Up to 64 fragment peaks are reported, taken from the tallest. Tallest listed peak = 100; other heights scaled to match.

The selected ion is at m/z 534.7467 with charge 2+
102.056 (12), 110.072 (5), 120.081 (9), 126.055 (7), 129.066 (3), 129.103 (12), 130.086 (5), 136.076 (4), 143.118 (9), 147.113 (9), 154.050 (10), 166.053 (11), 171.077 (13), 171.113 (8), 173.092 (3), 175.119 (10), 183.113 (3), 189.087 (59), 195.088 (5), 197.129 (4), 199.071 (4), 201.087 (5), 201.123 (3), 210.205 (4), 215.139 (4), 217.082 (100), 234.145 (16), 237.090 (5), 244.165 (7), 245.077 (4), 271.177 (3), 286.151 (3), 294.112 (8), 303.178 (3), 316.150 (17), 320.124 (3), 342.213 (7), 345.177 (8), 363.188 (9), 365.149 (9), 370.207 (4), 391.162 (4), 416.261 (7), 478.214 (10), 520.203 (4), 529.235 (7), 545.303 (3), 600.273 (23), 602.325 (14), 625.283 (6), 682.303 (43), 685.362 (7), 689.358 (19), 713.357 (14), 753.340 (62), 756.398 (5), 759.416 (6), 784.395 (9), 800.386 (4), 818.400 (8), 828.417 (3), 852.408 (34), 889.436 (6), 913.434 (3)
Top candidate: SEVAGFDQ(deam)SK (confidence 0.99)
Mods: deamidation on Q8
Formula: C45H69N11O19
Calculated monoisotopic mass: 1067.4771 Da
Mass error: +1.6 ppm
Intensity explained: 61%
Backbone bonds with an ion: 8 of 9
Order not shown by the fragments: S1-E2
Assignments: y1 +K = 147.113, y2 +S = 234.145, y3 +Q(deam) = 363.188, y4 +D = 478.214, y5 +F = 625.283, y6 +G = 682.303, y7 +A = 753.340, y8 +V = 852.408, b2 +SE = 217.082, b3 +V = 316.150, y1-H2O = 129.103, y1-NH3 = 130.086, y3-H2O = 345.177, b2-H2O = 199.071, a2 = 189.087, internal AG = 129.066, internal VA-CO = 143.118, internal VA = 171.113, internal DQ(deam) = 245.077, internal GFD = 320.124, internal AGFD = 391.162, imm E = 102.056, imm F = 120.081

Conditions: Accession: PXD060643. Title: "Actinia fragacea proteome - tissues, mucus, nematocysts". The sample under study is from Actinia fragacea. Sample details: extract: SDT buffer protein extract, trypsin digest. Protein digestion was performed with trypsin. Precursors were fragmented using HCD; instrument: Q Exactive HF.